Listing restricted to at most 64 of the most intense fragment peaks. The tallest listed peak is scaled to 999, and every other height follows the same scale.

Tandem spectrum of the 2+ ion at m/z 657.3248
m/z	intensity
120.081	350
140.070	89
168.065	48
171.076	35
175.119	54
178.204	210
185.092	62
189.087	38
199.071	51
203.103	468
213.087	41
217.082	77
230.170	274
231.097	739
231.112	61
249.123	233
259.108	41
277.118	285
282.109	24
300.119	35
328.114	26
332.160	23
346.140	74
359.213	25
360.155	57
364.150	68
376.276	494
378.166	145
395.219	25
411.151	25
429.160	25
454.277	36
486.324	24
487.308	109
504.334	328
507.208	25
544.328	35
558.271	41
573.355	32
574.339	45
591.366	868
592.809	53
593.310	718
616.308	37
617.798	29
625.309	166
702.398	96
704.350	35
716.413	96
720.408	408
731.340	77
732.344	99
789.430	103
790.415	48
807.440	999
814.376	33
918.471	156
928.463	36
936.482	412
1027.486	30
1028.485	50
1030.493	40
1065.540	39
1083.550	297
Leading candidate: TEFESESQK[+229.1629], secure
Mods: a TMT 6/10/11-plex tag on K9 | Molecular formula: C53[13C]4H89N12[15N]O22 | Monoisotopic mass: 1312.6350 Da | Precursor error: +0.1 ppm | Cleavages seen: 7 of 8 | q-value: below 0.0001 | From protein: Melanoma inhibitory activity protein 2 (Mia2, Q91ZV0) | Precursor neutral mass: 1312.635 Da | Residues whose order the peaks leave open: T1-E2
What each peak is:
807.440,y5
591.366,y3
231.097,b2
376.276,y1
203.103,a2
936.482,y6
720.408,y4
120.081,imm(F)
504.334,y2
1083.550,y7
277.118,int(EF)
230.170,cleaved tag
249.123,int(EF-CO)
918.471,y6-H2O
378.166,b3
487.308,y2-NH3
789.430,y5-H2O
702.398,y4-H2O
217.082,int(ES)
346.140,int(FES-H2O)
364.150,int(FES)
360.155,b3-H2O
199.071,int(ES-H2O)
790.415,y5-NH3
574.339,y3-NH3
259.108,int(EF-H2O)
213.087,b2-H2O
1065.540,y7-H2O
189.087,int(ES-CO)
573.355,y3-H2O
395.219,y5-H2O²⁺
507.208,b4
486.324,y2-H2O

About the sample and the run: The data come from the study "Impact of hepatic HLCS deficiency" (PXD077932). Sample origin: Mus musculus. Recorded for this sample: run type: fraction series; material: liver; genotype: Hlcs floxed; time: 24 h fasted; tmt mix: eGFP-injected control and iCre-injected Hlcs liver knockout; fraction: 22. The protease here was trypsin. Mass spectrometer: Orbitrap Fusion Lumos. Fragmentation method: HCD.